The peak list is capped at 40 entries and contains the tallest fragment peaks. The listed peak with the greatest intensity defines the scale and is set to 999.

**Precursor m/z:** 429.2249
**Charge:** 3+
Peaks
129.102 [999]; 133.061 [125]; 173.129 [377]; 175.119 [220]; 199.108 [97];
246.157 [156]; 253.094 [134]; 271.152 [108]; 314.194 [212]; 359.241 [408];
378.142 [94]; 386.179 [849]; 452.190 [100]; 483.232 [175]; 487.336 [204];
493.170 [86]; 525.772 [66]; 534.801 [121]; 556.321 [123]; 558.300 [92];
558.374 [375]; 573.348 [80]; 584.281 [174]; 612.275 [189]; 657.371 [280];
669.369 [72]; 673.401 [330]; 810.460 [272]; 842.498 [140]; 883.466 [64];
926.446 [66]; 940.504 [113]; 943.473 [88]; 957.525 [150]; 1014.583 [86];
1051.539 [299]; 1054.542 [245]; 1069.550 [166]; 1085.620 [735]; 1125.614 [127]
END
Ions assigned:
| m/z | ion |
|---|---|
| 133.061 | y1 +N |
| 573.348 | y5 |
| 271.152 | b3 +GGR |
| 386.179 | b4 +D |
| 483.232 | b5 +P |
| 612.275 | b6 +E |
| 926.446 | b9 +TGR |
| 1054.542 | b10 +K |
| 556.321 | y5-NH3 |
| 657.371 | y6-NH3 |
| 883.466 | y8-NH3 |
| 584.281 | a6 |
| 669.369 | PETGRK internal |
Assignment: GGRDPETGRKVN
Est. probability: 0.99
PTMs: none
Molecular formula: C51H88N20O19
Calculated mass: 1284.6535 Da
Precursor mass error: -0.5 ppm
Bond coverage: 8 of 11
Protein's organism: Caenorhabditis elegans
Peptide ends: one end was not made by the enzyme

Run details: The sample material stems from Caenorhabditis elegans. Sample details: strain: syp-4::ha(ie29); gfp::cosa-1(meIs8); genotype: HA-tagged SYP-4, GFP-tagged COSA-1; material: meiotic nuclei from germline; time: young adult (48 hours after L1); medium: peptone-enriched nematode growth medium with E. coli OP50; treatment: bait: anti-HA antibody (SYP-4::HA); extract: anti-HA immunoprecipitation, in-gel digestion. The protein sample was treated with chymotrypsin for digestion.